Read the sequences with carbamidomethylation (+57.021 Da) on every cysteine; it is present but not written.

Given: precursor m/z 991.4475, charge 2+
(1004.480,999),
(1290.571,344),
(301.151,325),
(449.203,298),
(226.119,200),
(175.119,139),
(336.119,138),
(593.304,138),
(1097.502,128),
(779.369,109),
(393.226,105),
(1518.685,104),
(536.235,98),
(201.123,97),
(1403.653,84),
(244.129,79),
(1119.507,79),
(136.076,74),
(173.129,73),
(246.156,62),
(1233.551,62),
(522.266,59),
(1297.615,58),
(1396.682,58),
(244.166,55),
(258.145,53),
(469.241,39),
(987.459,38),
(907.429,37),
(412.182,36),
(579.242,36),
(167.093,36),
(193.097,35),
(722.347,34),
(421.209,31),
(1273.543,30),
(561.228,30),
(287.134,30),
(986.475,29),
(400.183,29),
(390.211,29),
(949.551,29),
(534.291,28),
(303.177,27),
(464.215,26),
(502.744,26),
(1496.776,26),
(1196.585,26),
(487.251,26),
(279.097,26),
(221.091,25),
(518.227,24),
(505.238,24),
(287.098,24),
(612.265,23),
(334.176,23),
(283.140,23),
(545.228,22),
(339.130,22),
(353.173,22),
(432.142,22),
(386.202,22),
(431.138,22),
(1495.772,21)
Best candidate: [+43.0058]-SLGYDIGNDPQGEAEFAR 99%
Mass error: -0.5 ppm; Cleavages seen: 16 of 17; Protein: Alpha-actinin-1 (ACTN1, P12814); Organism: Homo sapiens
Annotation:
| m/z | ion |
|---|---|
| 175.119 | y1 |
| 246.156 | y2 |
| 393.226 | y3 |
| 522.266 | y4 |
| 593.304 | y5 |
| 722.347 | y6 |
| 779.369 | y7 |
| 907.429 | y8 |
| 1004.480 | y9 |
| 502.744 | y9^2+ |
| 1119.507 | y10 |
| 1233.551 | y11 |
| 1290.571 | y12 |
| 1403.653 | y13 |
| 1518.685 | y14 |
| 244.129 | b2 |
| 301.151 | b3 |
| 464.215 | b4 |
| 579.242 | b5 |
| 505.238 | y4-NH3 |
| 986.475 | y9-H2O |
| 987.459 | y9-NH3 |
| 1273.543 | y12-NH3 |
| 226.119 | b2-H2O |
| 283.140 | b3-H2O |
| 561.228 | b5-H2O |
| 193.097 | internal GY-CO |
| 221.091 | internal GY |
| 279.097 | internal YD |
| 287.098 | internal GND |
| 334.176 | internal LGY |
| 336.119 | internal GYD |
| 400.183 | internal DIGN |
| 412.182 | internal PQGE |
| 449.203 | internal LGYD |
| 612.265 | internal PQGEAE |
| 136.076 | Imm-Y |

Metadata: Species: Homo sapiens. Sample conditions: clinical group: histologically normal; time: adult; material: monocytes; extract: basic reversed-phase peptide fractionation; method: basic reversed-phase fractionation, LTQ Orbitrap Elite; fraction: 23. The fragments were produced by HCD.